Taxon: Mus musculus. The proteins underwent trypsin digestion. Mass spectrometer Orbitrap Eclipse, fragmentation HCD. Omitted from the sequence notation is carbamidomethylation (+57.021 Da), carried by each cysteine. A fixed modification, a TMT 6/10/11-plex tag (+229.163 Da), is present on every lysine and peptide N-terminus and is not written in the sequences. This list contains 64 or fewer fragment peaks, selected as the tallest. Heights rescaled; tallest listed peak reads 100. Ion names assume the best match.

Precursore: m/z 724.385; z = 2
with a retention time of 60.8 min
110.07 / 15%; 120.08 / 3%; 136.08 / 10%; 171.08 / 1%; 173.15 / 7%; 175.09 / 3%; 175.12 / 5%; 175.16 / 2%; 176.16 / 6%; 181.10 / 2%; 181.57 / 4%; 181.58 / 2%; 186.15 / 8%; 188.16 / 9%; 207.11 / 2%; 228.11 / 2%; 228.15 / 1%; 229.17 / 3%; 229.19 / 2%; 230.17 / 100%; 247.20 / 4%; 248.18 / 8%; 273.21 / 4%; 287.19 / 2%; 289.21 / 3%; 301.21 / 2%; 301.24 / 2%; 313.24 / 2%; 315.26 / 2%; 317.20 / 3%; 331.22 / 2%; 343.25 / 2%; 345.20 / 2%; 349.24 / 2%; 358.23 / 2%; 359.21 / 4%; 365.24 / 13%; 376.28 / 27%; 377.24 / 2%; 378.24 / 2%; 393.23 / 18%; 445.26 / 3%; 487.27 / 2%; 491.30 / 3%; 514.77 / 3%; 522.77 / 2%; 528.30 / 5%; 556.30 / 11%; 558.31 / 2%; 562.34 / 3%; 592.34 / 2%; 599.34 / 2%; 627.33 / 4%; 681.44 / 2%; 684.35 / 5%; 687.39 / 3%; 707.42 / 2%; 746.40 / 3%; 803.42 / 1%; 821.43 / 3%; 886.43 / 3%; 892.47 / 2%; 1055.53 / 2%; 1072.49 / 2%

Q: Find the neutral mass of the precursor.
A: 1446.755 Da, obtained as 2 × (m/z − 1.00728).

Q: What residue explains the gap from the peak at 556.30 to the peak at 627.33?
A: The step is 71.03; alanine (A) has residue mass 71.04 and matches it.

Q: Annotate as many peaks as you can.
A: 136.08 (Y immonium), 230.17 (whole tag), 365.24 (a1+), 376.28 (y1+), 393.23 (b1+), 491.30 (y2+), 528.30 (a2+), 556.30 (b2+), 562.34 (y3+), 599.34 (a3+), 627.33 (b3+), 684.35 (b4+), 746.40 (y4-H2O+), 803.42 (y5-H2O+), 821.43 (y5+), 886.43 (b5+), 892.47 (y6+), 1055.53 (y7+), 1072.49 (b7+)

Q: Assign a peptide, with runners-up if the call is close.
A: YYAGW[+15.9949]ADK
Probability correct: 90%

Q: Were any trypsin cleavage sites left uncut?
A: Missed sites: 0.

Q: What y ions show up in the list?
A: y1, y2, y3, y5, y6 and y7.

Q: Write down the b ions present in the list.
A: b1, b2, b3, b4, b5 and b7.